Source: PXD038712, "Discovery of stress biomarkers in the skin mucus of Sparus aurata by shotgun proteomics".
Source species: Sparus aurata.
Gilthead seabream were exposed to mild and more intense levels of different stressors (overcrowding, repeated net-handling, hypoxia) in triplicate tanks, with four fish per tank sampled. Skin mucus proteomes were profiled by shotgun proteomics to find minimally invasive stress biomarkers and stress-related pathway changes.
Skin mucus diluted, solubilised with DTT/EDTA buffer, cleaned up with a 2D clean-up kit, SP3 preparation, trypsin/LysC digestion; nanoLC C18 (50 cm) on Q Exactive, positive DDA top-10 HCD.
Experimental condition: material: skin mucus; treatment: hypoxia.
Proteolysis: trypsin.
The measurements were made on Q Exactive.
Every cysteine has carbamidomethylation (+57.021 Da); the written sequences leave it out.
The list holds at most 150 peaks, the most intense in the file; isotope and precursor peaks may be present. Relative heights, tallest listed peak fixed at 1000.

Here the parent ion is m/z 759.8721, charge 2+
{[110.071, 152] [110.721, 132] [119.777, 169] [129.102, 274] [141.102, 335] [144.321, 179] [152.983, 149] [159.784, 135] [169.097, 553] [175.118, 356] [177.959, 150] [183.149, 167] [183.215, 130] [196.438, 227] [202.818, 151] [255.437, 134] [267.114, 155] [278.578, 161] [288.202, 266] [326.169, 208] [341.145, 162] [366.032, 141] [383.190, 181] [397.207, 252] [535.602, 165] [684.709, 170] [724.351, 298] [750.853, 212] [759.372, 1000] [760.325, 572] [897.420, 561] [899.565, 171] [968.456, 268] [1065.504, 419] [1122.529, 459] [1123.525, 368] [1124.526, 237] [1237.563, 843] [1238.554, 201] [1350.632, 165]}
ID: APLN[+0.9840]GPACSYVNVR (0.99)
Chemical formula: C65H103N19O21S | Monoisotopic mass: 1517.7297 Da | Precursor error: -0.0 ppm | Explained intensity: 51% | Backbone bonds with an ion: 8 of 13 | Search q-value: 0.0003 | Taxon: Sparus aurata | Order not fixed by the main ion series: C8-V13
Fragment matches: [(141.102, "a2"), (169.097, "b2"), (175.118, "y1"), (326.169, "internal PLN[+0.9840]"), (341.145, "internal N[+0.9840]GPA"), (383.190, "internal PLN[+0.9840]G"), (397.207, "b4"), (724.351, "y13++"), (897.420, "y7"), (968.456, "y8"), (1065.504, "y9"), (1122.529, "y10"), (1123.525, "y10 isotope"), (1124.526, "y10 2nd isotope"), (1237.563, "y11"), (1350.632, "y12")]